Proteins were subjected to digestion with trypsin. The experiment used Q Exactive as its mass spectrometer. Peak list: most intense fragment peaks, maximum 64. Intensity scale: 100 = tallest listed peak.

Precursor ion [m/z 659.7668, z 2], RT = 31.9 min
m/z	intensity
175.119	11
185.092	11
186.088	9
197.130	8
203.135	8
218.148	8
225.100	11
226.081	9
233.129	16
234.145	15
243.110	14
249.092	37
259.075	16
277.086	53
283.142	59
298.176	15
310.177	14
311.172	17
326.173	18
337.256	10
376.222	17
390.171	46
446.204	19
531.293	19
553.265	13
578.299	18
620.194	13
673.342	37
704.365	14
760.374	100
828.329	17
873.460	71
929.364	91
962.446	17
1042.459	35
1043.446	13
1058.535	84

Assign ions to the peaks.
929.364,y7
277.086,b2
390.171,b3
249.092,a2
1042.459,y8
326.173,b3-CH4SO
828.329,y6
259.075,b2-H2O
310.177,y2
553.265,y4

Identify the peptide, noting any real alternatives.
M(+15.99)EITC(+57.02)DNEYK, 99%

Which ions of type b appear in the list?
b2 and b3.